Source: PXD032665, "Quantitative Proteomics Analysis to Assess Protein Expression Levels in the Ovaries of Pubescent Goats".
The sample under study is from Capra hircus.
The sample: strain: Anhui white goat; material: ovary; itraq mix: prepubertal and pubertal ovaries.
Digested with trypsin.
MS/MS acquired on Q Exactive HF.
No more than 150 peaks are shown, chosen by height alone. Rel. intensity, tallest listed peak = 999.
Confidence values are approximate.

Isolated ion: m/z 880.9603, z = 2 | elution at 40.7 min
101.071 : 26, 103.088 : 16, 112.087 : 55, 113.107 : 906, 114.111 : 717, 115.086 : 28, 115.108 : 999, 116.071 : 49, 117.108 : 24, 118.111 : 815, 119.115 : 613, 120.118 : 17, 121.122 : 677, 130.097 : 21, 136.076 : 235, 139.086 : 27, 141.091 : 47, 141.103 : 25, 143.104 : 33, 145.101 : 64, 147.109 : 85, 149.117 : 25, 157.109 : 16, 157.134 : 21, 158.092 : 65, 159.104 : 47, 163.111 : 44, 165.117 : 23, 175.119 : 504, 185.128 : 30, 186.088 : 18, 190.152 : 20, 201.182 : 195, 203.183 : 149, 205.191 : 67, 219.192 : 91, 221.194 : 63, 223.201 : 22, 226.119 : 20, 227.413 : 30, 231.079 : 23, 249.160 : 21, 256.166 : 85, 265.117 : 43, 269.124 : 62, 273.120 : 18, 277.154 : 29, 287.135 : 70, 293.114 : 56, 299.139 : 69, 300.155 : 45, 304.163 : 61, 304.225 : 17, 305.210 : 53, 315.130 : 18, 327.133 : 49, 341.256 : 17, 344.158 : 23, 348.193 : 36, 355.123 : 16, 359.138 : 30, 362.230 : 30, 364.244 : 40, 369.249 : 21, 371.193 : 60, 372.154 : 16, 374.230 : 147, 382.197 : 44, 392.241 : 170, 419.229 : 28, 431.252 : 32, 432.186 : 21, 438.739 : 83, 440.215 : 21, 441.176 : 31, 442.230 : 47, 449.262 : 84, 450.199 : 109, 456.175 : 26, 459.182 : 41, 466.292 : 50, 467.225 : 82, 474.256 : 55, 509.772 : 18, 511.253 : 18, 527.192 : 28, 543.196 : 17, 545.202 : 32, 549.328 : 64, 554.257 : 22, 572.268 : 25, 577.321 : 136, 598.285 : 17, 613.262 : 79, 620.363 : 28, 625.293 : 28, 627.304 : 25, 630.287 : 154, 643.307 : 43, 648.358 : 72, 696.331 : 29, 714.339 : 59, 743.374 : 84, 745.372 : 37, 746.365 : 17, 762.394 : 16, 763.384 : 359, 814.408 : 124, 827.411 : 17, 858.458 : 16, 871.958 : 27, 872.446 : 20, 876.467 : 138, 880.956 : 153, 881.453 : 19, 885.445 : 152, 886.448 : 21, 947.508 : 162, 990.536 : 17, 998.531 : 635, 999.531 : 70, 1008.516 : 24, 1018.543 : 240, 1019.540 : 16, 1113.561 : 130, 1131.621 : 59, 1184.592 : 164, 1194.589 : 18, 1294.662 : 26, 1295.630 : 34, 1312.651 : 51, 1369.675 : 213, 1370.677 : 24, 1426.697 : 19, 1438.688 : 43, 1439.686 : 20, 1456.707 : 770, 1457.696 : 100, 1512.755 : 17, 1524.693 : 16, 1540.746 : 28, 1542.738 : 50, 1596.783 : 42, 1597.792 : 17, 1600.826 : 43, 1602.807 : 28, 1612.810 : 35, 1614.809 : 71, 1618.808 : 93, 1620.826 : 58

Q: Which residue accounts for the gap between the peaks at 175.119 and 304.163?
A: The gap is 129.044, which matches glutamate (E), residue mass 129.043.

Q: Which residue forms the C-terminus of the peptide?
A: Arginine, i.e. R.

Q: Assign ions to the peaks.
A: 175.119 y(1) +R, 304.163 y(2) +E, 467.225 y(3) +Y, 630.287 y(4) +Y, 743.374 y(5) +I, 814.408 y(6) +A, 885.445 y(7) +A, 998.531 y(8) +L, 1113.561 y(9) +D, 1184.592 y(10) +A, 1312.651 y(11) +Q, 1369.675 y(12) +G, 392.241 b(1) +[iTRAQ8plex]-S, 449.262 b(2) +G, 577.321 b(3) +Q, 648.358 b(4) +A, 763.384 b(5) +D, 876.467 b(6) +L, 947.508 b(7) +A, 1018.543 b(8) +A, 1131.621 b(9) +I, 157.109 y(1)-H2O, 158.092 y(1)-NH3, 287.135 y(2)-NH3, 450.199 y(3)-NH3, 613.262 y(4)-NH3, 1294.662 y(11)-H2O, 1295.630 y(11)-NH3, 431.252 b(2)-H2O, 745.372 b(5)-H2O, 746.365 b(5)-NH3, 858.458 b(6)-H2O, 364.244 a(1), 549.328 a(3), 620.363 a(4), 871.958 prec-H2O++, 872.446 prec-NH3++, 880.956 prec++, 157.134 int LA-CO, 185.128 int LA, 186.088 int GQ, 249.160 int IY-CO, 256.166 int LAA, 265.117 int YE-CO, 277.154 int IY, 293.114 int YE, 299.139 int YY-CO, 300.155 int ADL, 315.130 int QAD, 327.133 int YY, 348.193 int AIY, 369.249 int LAAI, 371.193 int ADLA, 419.229 int AAIY, 440.215 int IYY, 456.175 int YYE, 511.253 int AIYY, 101.071 imm. Q, 112.087 imm. R-NH3, 136.076 imm. Y, 305.210 cleaved tag, 113.107 tag reporter, 114.111 tag reporter, 115.108 tag reporter, 117.108 tag reporter, 118.111 tag reporter, 119.115 tag reporter, 120.118 tag reporter, 121.122 tag reporter, 881.453 prec++ isotope, 886.448 y(7) isotope, 999.531 y(8) isotope, 1019.540 b(8) isotope, 1370.677 y(12) isotope

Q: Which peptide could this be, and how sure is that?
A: [iTRAQ8plex]-SGQADLAAIYYER (almost certain)

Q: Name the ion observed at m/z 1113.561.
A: The peak at m/z 1113.561 belongs to y(9), i.e. the last 9 residues (DLAAIYYER), charge 1+.

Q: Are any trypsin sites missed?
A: No, none.

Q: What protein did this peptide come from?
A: glycerophosphocholine cholinephosphodiesterase (A0A8C2PCN5), residues 244 to 256 (shared; other genes: 6).